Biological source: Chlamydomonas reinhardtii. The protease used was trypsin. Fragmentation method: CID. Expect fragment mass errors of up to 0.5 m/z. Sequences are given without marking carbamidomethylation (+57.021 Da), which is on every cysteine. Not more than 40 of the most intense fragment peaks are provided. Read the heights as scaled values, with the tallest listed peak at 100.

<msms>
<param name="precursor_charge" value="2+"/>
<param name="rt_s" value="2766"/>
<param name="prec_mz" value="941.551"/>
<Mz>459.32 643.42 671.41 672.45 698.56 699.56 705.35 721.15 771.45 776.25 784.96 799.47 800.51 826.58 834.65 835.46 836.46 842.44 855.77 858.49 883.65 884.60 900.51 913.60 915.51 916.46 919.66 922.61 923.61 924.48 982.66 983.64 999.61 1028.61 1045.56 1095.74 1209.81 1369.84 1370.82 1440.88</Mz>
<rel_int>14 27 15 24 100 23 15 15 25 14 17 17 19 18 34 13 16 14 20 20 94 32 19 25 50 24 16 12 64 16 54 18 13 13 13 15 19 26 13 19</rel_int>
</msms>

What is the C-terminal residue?
It is arginine (R).

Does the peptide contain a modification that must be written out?
None.

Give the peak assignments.
698.56 → y6
826.58 → y7
883.65 → y8
982.66 → y9
1095.74 → y10
1209.81 → y11
1369.84 → y12
1440.88 → y13
721.15 → y13(2+)
784.96 → y14(2+)
834.65 → y15(2+)
900.51 → b8
999.61 → b9
1028.61 → a10
699.56 → y6 M+1
884.60 → y8 M+1
983.64 → y9 M+1
1370.82 → y12 M+1

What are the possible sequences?
TLVQACNLVGKPVLLTR (99%)